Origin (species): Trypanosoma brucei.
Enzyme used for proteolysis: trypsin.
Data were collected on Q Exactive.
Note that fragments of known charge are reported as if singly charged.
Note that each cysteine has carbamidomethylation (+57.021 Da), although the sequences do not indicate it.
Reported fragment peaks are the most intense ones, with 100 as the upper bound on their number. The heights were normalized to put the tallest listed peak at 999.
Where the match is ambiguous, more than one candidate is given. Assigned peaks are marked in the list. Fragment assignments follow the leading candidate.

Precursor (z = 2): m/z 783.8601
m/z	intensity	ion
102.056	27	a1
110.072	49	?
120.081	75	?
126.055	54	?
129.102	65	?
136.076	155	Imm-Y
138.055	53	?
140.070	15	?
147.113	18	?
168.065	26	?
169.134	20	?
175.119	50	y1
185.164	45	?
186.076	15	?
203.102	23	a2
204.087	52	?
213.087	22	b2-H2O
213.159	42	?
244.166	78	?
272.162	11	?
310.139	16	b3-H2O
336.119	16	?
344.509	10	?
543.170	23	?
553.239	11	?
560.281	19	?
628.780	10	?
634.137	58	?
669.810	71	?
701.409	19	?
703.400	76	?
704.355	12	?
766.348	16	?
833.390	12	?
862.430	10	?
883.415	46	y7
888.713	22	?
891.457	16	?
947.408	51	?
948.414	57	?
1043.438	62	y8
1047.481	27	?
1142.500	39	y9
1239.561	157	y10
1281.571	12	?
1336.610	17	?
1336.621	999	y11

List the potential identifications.
ETPPVCSEYESLR
Confidence: 0.99

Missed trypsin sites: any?
No missed cleavages.

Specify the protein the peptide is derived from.
Chaperone protein DNAJ, putative (Tb10.70.0170, Q38AU5), residues 257 to 269.

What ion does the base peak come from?
The annotation at m/z 1336.621 is y11, which stands for the last 11 residues (PPVCSEYESLR), charge 1+.